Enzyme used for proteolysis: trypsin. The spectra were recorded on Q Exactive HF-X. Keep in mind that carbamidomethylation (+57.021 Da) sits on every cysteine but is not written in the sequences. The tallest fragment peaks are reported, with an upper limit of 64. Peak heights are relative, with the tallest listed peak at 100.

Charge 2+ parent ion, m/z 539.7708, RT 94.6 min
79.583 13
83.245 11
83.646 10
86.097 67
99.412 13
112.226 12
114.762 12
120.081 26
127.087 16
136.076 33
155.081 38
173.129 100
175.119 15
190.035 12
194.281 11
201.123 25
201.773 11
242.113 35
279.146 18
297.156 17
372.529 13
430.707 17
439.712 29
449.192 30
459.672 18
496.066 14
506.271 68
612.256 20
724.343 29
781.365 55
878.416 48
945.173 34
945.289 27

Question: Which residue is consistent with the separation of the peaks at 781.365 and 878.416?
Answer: With a residue mass of 97.053, proline (P) matches the gap of 97.051.

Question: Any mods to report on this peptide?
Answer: No, none.

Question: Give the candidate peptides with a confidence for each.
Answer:
#1 SLPGSMPFSR (prob. 0.99)

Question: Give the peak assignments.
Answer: 175.119 [y1], 506.271 [y4], 724.343 [y6], 781.365 [y7], 878.416 [y8], 439.712 [y8²⁺], 201.123 [b2], 430.707 [y8-H2O²⁺], 173.129 [a2], 127.087 [internal PG-CO], 155.081 [internal PG], 242.113 [internal PGS], 86.097 [Imm-L/I], 120.081 [Imm-F]

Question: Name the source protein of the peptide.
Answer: Galectin-5 (Lgals5, P47967), residues 83 to 92.

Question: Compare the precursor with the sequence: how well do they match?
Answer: A theoretical m/z of 539.7711 puts the error at -0.6 ppm.

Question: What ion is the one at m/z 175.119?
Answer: The annotation at m/z 175.119 is y1, which stands for the last residue (R), charge 1+.